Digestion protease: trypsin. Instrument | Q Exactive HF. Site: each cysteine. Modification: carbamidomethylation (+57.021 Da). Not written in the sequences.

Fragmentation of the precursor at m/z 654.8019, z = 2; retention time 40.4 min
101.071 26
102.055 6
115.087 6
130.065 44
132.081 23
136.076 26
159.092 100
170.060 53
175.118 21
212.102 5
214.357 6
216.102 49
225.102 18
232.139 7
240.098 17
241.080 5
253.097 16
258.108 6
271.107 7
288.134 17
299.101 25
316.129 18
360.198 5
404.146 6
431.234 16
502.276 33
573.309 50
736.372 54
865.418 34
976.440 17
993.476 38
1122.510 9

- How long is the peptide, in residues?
  It contains 11 residues.

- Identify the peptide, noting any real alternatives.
  WEQEYAAAQGR
Reliability: very strong

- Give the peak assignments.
  101.071 is imm Q; 102.055 is imm E; 136.076 is imm Y; 159.092 is imm W; 175.118 is y1; 232.139 is y2; 240.098 is internal EQ-H2O; 258.108 is internal EQ; 288.134 is a2; 316.129 is b2; 360.198 is y3; 431.234 is y4; 502.276 is y5; 573.309 is y6; 736.372 is y7; 865.418 is y8; 976.440 is y9-NH3; 993.476 is y9; 1122.510 is y10

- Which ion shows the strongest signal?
  The ion imm W accounts for m/z 159.092: the immonium ion of tryptophan.

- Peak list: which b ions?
  b2.

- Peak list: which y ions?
  y1, y2, y3, y4, y5, y6, y7, y8, y9 and y10.

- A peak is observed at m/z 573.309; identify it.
  At m/z 573.309 the ion is y6, which denotes the last 6 residues (AAAQGR), charge 1+.